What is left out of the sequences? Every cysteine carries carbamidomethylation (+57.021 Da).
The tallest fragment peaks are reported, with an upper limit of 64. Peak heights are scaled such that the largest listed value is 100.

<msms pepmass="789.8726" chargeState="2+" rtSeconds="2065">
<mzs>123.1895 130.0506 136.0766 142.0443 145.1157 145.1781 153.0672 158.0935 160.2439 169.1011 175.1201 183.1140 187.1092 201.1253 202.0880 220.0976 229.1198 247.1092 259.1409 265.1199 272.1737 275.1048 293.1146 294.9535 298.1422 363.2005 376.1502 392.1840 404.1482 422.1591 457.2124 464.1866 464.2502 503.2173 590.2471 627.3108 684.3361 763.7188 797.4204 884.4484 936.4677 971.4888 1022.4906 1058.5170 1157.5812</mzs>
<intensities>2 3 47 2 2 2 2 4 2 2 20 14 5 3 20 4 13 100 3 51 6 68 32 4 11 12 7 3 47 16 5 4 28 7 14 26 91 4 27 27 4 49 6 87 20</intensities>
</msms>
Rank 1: Q[Deamidated]YEVSSSLGYTSTR, 99%
Chemical formula: C67H103N17O27
Mass error: +6.2 ppm
From protein: GATOR1 complex protein DEPDC5 (DEPDC5, O75140)
Protein positions: 542-555
Organism: Homo sapiens
Observed mass: 1577.731 Da
Order taken from the database: Q1-Y2, S12-T13
Peak identities: 175.1201 -> y1, 363.2005 -> y3, 464.2502 -> y4, 627.3108 -> y5, 684.3361 -> y6, 797.4204 -> y7, 884.4484 -> y8, 971.4888 -> y9, 1058.5170 -> y10, 1157.5812 -> y11, 293.1146 -> b2, 422.1591 -> b3, 158.0935 -> y1-NH3, 259.1409 -> y2-NH3, 275.1048 -> b2-H2O, 404.1482 -> b3-H2O, 503.2173 -> b4-H2O, 590.2471 -> b5-H2O, 265.1199 -> a2, 183.1140 -> int SL-H2O, 187.1092 -> int VS, 201.1253 -> int SL, 229.1198 -> int EV, 392.1840 -> int YEV, 136.0766 -> Imm-Y

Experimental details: The sample was sourced from Homo sapiens. MS2 fragmentation method: HCD.